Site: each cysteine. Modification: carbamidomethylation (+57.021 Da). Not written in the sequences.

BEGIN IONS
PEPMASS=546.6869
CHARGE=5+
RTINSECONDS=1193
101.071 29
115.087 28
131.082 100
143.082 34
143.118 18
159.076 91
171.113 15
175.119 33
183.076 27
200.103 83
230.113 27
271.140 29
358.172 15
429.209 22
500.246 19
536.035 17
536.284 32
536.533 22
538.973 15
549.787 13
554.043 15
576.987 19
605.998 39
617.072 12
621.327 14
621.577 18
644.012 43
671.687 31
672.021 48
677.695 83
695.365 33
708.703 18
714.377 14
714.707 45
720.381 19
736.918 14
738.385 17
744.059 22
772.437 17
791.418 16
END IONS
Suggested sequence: SAAQAAAQTNSNAAGKQLRKESQKDR (confidence 99%)
Molecular formula: C109H189N41O41; Monoisotopic mass: 2728.3965 Da; Explained intensity: 66%; Bond coverage: 14 of 25; Organism: Homo sapiens; Neutral mass: 2728.398 Da; Order not fixed by the main ion series: S1-A2, G15-D25
Fragment matches: 175.119 y(1) | 736.918 y(12) 2+ | 772.437 y(13) 2+ | 538.973 y(14) 3+ | 576.987 y(15) 3+ | 605.998 y(16) 3+ | 644.012 y(17) 3+ | 677.695 y(18) 3+ | 720.381 y(19) 3+ | 744.059 y(20) 3+ | 791.418 y(22) 3+ | 159.076 b(2) | 230.113 b(3) | 358.172 b(4) | 429.209 b(5) | 500.246 b(6) | 131.082 a(2) | 115.087 internal-AA-CO | 143.082 internal-AA | 200.103 internal-AQ | 271.140 internal-AAQ | 101.071 imm. Q

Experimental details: The sample derives from Homo sapiens. Sample details: strain: K562; material: cytoplasmic fraction; extract: total protein; method: nanoLC-MS/MS Q Exactive Plus, data-dependent; fraction: unfractionated. The sample was digested using trypsin. Fragmented by HCD.